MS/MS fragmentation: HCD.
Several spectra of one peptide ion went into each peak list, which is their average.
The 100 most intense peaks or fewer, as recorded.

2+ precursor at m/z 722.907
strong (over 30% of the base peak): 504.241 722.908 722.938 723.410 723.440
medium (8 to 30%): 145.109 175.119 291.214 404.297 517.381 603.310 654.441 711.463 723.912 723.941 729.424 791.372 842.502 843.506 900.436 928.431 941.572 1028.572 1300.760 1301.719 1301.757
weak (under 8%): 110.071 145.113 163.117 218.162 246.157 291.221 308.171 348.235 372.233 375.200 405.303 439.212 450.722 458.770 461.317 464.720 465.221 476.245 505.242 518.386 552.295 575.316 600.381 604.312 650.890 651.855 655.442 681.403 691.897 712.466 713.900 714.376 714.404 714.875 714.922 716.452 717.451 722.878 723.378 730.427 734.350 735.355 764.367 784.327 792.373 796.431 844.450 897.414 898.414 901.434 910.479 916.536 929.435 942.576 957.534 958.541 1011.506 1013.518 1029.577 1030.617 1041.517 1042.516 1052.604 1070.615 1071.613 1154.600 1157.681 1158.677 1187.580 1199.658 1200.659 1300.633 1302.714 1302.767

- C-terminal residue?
  Residue: lysine (K).

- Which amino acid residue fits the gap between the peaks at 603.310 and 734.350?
  The residue mass of methionine (M) is 131.040, which matches the gap of 131.040.

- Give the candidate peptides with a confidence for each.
  (+144.10)-TEEVMGHILK(+144.10) (prob. 0.99)

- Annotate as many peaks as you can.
  imm H 110.071, cleaved tag 145.109, a_1 218.162, b_1 246.157, y_1 291.214, int(GHI) 308.171, b_2 375.200, y_2 404.297, y_2 M+1 405.303, int(MGHI) 439.212, b_7 2+ 464.720, b_7 2+ M+1 465.221, a_3 476.245, b_3 504.241, b_3 M+1 505.242, y_3 517.381, y_3 M+1 518.386, a_4 575.316, b_4 603.310, b_4 M+1 604.312, y_4 654.441, y_4 M+1 655.442, y_5 711.463, y_5 M+1 712.466, prec-H2O 2+ 713.900, prec-H2O 2+ M+1 714.404, prec 2+ 722.908, prec 2+ M+1 723.410, prec 2+ M+2 723.912, b_5 734.350, b_5 M+1 735.355, b_6 791.372, b_6 M+1 792.373, y_6 842.502, y_6 M+1 843.506, a_7 900.436, a_7 M+1 901.434, b_7 928.431, b_7 M+1 929.435, y_7 941.572, y_7 M+1 942.576, a_8 1013.518, b_8 1041.517, b_8 M+1 1042.516, y_8-H2O 1052.604, y_8 1070.615, y_8 M+1 1071.613, b_9 1154.600, y_9 1199.658, y_9 M+1 1200.659

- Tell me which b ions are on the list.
  b1, b2, b3, b4, b5, b6, b7, b8 and b9.